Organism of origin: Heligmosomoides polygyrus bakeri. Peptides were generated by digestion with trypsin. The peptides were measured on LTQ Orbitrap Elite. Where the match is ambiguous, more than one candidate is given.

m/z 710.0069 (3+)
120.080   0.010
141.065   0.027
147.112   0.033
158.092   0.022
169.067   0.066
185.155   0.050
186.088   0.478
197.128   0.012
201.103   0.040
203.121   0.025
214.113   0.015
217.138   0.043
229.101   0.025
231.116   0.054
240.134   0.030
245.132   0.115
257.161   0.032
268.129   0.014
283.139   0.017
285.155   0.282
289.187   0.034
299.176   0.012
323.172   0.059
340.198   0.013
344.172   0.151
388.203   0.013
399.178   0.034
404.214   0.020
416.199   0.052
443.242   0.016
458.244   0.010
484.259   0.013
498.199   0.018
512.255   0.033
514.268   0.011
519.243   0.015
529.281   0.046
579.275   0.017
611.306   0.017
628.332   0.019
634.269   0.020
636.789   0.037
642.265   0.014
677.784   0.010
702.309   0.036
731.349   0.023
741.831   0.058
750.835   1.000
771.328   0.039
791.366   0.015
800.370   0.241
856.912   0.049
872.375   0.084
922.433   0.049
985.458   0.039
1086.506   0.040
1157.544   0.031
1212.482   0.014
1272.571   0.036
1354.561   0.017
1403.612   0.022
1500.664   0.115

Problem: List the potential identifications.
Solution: {"ANVMLVPMDATITHDDDAAK": "99%"}

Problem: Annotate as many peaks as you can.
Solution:
ion	m/z
y1	147.11
a2	158.09
b2	186.09
VP internal	197.13
VM-CO internal	203.12
ML-CO internal	217.14
PM internal	229.10
VM internal	231.12
ML internal	245.13
a3	257.16
b3-NH3	268.13
b3	285.16
y3	289.19
a4	388.20
y4	404.21
b4	416.20
NVML internal	458.24
b5-NH3	512.26
y5	519.24
b5	529.28
y11²⁺	579.28
y6	634.27
y12²⁺	636.79
y13²⁺	702.31
y14-H2O²⁺	741.83
y14²⁺	750.84
y7	771.33
y15-H2O²⁺	791.37
y15²⁺	800.37
y16²⁺	856.91
y8	872.38
y17²⁺	922.43
y9	985.46
y10	1086.51
y11	1157.54
y12	1272.57
y13	1403.61
y14	1500.66

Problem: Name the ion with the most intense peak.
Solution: m/z 750.835 is y14²⁺: the last 14 residues (PMDATITHDDDAAK), charge 2+.

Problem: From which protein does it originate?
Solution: SCP domain-containing protein (HPBE_LOCUS2941, A0A183F9U8), residues 107 to 126.

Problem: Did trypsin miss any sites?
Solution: There are none.